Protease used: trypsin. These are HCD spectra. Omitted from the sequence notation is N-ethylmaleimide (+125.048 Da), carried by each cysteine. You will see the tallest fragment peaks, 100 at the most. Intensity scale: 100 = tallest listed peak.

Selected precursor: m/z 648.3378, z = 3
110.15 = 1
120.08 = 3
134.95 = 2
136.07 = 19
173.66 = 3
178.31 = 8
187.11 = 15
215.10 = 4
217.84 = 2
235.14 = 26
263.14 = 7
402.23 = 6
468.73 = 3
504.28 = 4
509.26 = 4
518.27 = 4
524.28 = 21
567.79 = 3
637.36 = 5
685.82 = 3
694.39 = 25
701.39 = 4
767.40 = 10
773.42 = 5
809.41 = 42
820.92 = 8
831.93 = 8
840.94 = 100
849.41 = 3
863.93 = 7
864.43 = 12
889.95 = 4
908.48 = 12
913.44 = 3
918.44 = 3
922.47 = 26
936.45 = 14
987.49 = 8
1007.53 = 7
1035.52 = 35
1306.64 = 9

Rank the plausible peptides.
VYFARPDSVVDGISVYR (confidence 99%)

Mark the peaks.
- y4, 524.28
- y5, 637.36
- y6, 694.39
- y7, 809.41
- y8, 908.48
- y9²⁺, 504.28
- y14²⁺, 767.40
- y15²⁺, 840.94
- y16²⁺, 922.47
- b2, 263.14
- b8, 936.45
- b8²⁺, 468.73
- b9, 1035.52
- b9²⁺, 518.27
- b12, 1306.64
- y15-H2O²⁺, 831.93
- b8-H2O, 918.44
- b9-H2O²⁺, 509.26
- a2, 235.14
- a9, 1007.53
- internal-SV, 187.11
- internal-VD, 215.10
- imm F, 120.08
- imm Y, 136.07

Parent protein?
Amidophosphoribosyltransferase (RHTO0S_07e06106g, A0A061AZL1, Rhodotorula toruloides), residues 261 to 277 (not unique: other genes encoding it, 2).

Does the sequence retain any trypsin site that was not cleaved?
None.